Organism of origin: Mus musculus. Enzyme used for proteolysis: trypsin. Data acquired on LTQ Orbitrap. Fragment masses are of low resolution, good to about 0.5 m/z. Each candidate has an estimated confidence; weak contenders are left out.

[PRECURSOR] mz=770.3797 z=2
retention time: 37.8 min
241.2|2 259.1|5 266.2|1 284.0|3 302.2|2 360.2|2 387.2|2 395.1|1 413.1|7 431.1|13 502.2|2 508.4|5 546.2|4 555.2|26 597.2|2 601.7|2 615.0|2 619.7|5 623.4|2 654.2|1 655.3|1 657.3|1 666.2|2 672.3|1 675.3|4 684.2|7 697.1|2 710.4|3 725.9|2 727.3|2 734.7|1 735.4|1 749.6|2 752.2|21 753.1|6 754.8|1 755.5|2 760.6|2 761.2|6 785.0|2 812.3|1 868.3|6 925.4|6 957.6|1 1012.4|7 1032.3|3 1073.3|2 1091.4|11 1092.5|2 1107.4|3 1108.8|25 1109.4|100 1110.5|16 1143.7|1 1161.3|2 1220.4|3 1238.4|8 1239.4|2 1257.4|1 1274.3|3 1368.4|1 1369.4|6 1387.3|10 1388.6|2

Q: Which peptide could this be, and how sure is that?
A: ATEEPSGTGSDELIK(+6)
How sure: 99%

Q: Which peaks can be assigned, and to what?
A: 508.4 y4, 623.4 y5, 710.4 y6, 868.3 y8, 925.4 y9, 1012.4 y10, 1109.4 y11, 555.2 y11++, 1238.4 y12, 619.7 y12++, 684.2 y13++, 431.1 b4, 615.0 b6, 1032.3 b11, 1274.3 b13, 1387.3 b14, 1091.4 y11-H2O, 546.2 y11-H2O++, 1220.4 y12-H2O, 675.3 y13-H2O++, 725.9 y14-H2O++, 284.0 b3-H2O, 413.1 b4-H2O, 597.2 b6-H2O, 1369.4 b14-H2O, 761.2 p-H2O++, 1110.5 y11 iso1, 1239.4 y12 iso1

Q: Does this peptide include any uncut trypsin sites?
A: No, none.